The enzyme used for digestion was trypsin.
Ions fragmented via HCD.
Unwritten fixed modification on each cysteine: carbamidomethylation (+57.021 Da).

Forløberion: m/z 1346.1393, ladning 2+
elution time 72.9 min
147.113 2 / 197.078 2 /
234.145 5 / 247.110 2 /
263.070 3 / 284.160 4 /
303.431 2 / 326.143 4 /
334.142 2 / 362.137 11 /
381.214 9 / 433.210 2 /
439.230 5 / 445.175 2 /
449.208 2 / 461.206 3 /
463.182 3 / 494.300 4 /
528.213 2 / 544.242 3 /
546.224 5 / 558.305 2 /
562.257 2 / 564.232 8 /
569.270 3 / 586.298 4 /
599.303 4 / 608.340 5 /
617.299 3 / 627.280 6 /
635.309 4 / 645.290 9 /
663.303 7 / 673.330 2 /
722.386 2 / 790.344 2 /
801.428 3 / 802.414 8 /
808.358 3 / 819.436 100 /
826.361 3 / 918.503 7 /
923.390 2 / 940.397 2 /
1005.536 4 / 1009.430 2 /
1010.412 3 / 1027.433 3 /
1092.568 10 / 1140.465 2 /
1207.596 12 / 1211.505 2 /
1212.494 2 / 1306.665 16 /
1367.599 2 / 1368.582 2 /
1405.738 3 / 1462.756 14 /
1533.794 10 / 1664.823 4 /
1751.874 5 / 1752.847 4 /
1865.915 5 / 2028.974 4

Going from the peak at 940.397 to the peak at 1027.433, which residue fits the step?
A gap of 87.036 fits serine (S), residue mass 87.032.

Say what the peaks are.
ion	m/z
y1	147.113
y2	234.145
y3	381.214
y4	494.300
y5	608.340
y6	722.386
y7	819.436
y8	918.503
y9	1005.536
y10	1092.568
y11	1207.596
y12	1306.665
y13	1405.738
y14	1462.756
y15	1533.794
y16	1664.823
y17	1751.874
y18	1865.915
y19	2028.974
b4	449.208
b5	564.232
b6	663.303
b7	826.361
b8	940.397
b9	1027.433
y7-H2O	801.428
y7-NH3	802.414
b3-H2O	284.160
b5-H2O	546.224
b6-CH4SO	599.303
b6-H2O	645.290
b7-H2O	808.358
b8-NH3	923.390
b9-H2O	1009.430
b9-NH3	1010.412
b10-H2O	1140.465
b11-H2O	1211.505
b11-NH3	1212.494
b13-H2O	1367.599
b13-NH3	1368.582
a6	635.309
int. VM[Oxidation]	247.110
int. M[Oxidation]D	263.070
int. PNN	326.143
int. VM[Oxidation]D	362.137
int. PNNL	439.230
int. VM[Oxidation]DV	461.206
int. PNNLF	586.298
int. PNNLFS	673.330

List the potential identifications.
TTVM[Oxidation]DVYNSMAGVVDSSVPNNLFSK, confident

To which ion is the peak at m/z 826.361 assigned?
It is b7 at m/z 826.361: the first 7 residues (TTVMDVY), charge 1+.

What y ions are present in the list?
y1, y2, y3, y4, y5, y6, y7, y8, y9, y10, y11, y12, y13, y14, y15, y16, y17, y18 and y19.

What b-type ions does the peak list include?
b4, b5, b6, b7, b8 and b9.

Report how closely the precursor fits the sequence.
Computed m/z 1346.1357, giving +2.7 ppm error.